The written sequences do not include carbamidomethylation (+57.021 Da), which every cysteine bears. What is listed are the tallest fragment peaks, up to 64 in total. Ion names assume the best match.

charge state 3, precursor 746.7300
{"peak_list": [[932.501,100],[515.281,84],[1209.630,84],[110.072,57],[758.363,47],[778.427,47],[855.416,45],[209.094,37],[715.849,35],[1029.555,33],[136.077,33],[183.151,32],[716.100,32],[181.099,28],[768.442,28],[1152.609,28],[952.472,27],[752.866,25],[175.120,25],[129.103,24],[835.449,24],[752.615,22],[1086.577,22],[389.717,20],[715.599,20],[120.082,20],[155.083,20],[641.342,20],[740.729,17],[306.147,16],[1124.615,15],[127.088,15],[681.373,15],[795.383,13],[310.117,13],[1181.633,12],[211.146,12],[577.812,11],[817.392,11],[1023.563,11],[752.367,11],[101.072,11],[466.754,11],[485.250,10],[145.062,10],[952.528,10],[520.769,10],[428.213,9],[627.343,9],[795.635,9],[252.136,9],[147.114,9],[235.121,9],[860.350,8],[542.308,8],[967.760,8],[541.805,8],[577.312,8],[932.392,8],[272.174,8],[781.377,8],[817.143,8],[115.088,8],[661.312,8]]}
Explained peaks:
175.120,y1
272.174,y2
681.373,y7
778.427,y8
389.717,y8^2
835.449,y9
932.501,y10
466.754,y10^2
1029.555,y11
515.281,y11^2
1086.577,y12
768.442,b7
952.528,b9
1023.563,b10
1152.609,b11
1209.630,b12
127.088,b2-NH3^2
1124.615,a11
1181.633,a12
740.729,precursor-H2O^3
145.062,int SG
155.083,int GP
183.151,int LP-CO
211.146,int LP
252.136,int GPP
First choice: RLPNLSSPSAEGPPGPPSGPAPR (0.99)
Modified residues: none
Cleavages seen: 11 of 22
Measured neutral mass: 2237.168 Da
Order taken from the database: R1-S7, P8-S9, P17-A21

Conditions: Organism(s): Homo sapiens. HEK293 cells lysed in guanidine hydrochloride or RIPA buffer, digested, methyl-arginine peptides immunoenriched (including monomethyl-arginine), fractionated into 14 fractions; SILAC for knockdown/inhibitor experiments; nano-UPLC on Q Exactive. Conditions of this sample: strain: HEK293; material: cells; fraction: 04. Method used for fragmentation: HCD.